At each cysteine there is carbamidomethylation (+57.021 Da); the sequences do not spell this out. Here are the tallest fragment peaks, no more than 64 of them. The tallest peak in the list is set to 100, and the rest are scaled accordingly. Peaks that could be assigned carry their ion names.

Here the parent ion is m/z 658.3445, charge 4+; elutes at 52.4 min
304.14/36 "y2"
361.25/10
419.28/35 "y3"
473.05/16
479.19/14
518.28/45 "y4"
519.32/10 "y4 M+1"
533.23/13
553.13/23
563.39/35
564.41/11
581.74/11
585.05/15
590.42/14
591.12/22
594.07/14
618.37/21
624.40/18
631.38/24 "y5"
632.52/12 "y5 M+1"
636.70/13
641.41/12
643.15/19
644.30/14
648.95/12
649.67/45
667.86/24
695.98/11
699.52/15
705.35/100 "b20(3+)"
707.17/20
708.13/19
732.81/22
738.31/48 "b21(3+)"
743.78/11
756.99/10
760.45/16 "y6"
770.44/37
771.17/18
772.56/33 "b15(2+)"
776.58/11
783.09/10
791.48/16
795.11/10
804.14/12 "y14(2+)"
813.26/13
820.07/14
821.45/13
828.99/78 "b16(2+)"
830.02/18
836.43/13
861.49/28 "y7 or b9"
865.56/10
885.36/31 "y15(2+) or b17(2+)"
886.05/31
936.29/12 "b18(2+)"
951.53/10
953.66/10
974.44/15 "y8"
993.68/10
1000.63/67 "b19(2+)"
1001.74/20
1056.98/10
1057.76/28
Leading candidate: LKGPHISAGYYNNAGLLTELVDER, probability 99%
Modifications: none
Chemical formula: C117H184N32O37
Backbone bonds with an ion: 8 of 23
Organism: Trypanosoma brucei
Measured neutral mass: 2629.349 Da

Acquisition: The sample material stems from Trypanosoma brucei brucei TREU927. Reduction (TCEP), alkylation (iodoacetamide), Lys-C and trypsin digestion, Sep-Pak tC18 cleanup; LC-MS/MS on LTQ Orbitrap Elite, 120,000 resolution MS1, ion trap fragmentation. Experimental condition: strain: TREU927; material: affinity-purified mitoribosomal small subunit assembly intermediate. Digestion enzyme: trypsin. The instrument was LTQ Orbitrap Elite. Expect fragment mass errors of up to 0.5 m/z.